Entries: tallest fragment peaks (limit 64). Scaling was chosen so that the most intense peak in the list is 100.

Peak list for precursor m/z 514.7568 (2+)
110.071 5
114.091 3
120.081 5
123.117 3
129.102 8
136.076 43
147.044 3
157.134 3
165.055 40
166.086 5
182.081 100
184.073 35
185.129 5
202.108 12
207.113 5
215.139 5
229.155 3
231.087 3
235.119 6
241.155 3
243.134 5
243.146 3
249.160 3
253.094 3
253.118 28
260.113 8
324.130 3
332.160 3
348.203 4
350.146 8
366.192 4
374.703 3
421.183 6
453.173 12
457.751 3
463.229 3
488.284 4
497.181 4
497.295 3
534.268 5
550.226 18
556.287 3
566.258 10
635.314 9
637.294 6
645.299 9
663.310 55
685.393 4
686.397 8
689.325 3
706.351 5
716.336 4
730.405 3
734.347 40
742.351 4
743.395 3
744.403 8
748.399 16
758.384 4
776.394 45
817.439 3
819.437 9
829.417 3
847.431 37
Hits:
1. LPHDAELAY, 0.99
Mods: none; Chemical formula: C47H69N11O15; Calculated mass: 1027.4975 Da; Error: +1.5 ppm; Share of listed intensity explained: 63%; Backbone bonds with an ion: 6 of 8; Protein: Zinc finger SWIM domain-containing protein 6 (ZSWIM6, Q9HCJ5); Residues: 778-786; Residues whose order the peaks leave open: L1-H3
Marked peaks: 182.081 -> y1+; 253.118 -> y2+; 348.203 -> b3+; 463.229 -> b4+; 534.268 -> b5+; 663.310 -> b6+; 332.160 -> b6++; 776.394 -> b7+; 847.431 -> b8+; 645.299 -> b6-H2O+; 758.384 -> b7-H2O+; 829.417 -> b8-H2O+; 635.314 -> a6+; 748.399 -> a7+; 819.437 -> a8+; 157.134 -> internal LA-CO; 185.129 -> internal LA; 215.139 -> internal EL-CO; 235.119 -> internal PH; 243.134 -> internal EL; 253.094 -> internal HD; 324.130 -> internal HDA; 350.146 -> internal PHD; 421.183 -> internal PHDA; 453.173 -> internal HDAE; 550.226 -> internal PHDAE; 110.071 -> H immonium; 136.076 -> Y immonium

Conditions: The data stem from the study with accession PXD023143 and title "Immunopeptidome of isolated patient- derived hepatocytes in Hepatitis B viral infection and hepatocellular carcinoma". The sample derives from Homo sapiens. Sample details: extract: HLA-I bound peptides (immunoprecipitation). No digest: the peptides were measured without adding a protease. Instrument = Orbitrap Fusion Lumos; fragmentation = HCD.